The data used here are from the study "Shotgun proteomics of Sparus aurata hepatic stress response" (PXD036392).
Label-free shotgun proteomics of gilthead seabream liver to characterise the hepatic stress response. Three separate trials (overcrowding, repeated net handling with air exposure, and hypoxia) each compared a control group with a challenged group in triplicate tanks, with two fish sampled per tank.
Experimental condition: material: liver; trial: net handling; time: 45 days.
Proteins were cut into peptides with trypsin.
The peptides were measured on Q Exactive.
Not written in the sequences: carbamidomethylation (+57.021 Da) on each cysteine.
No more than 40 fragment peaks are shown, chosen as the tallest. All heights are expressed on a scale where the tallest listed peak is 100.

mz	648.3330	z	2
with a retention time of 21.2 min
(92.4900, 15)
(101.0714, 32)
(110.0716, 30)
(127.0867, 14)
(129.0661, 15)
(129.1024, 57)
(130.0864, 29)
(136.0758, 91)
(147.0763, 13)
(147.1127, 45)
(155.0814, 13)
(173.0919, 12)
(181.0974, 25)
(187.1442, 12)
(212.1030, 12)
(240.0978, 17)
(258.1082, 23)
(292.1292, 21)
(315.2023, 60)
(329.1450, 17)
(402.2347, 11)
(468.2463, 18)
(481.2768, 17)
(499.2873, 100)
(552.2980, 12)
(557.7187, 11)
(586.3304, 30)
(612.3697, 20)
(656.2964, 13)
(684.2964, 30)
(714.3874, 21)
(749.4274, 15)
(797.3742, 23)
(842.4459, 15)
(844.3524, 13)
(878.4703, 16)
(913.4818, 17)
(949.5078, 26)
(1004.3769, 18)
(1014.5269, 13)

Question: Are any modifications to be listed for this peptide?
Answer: Negative.

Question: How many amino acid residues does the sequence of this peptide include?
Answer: The peptide is 13 residues long.

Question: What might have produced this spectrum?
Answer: SSTAAEHIPSPAK
Certainty: 99%
Other possibilities: none found

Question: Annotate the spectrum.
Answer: {"Imm-H": 110.0716, "y1-H2O": 129.1024, "y1-NH3": 130.0864, "a2": 147.0763, "y1": 147.1127, "internal TA-H2O": 155.0814, "internal TA": 173.0919, "b3-H2O": 258.1082, "y3": 315.2023, "b4-H2O": 329.1450, "y4": 402.2347, "y5-H2O": 481.2768, "y5": 499.2873, "y11-H2O^2": 552.2980, "y6": 612.3697, "a7": 656.2964, "b7": 684.2964, "y7": 749.4274, "b8": 797.3742, "y8": 878.4703, "y9": 949.5078}

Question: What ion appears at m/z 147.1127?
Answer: Identity of m/z 147.1127: y1 - the last residue (K), charge 1+.

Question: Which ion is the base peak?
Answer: m/z 499.2873, ion y5, the last 5 residues (PSPAK), charge 1+.

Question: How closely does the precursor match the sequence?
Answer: The calculated m/z equals 648.3331; accordingly, the error equals -0.2 ppm.

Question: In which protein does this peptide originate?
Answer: Hydroxymethylglutaryl-CoA synthase (HMGCS1, A0A671Y689), residues 485 to 497.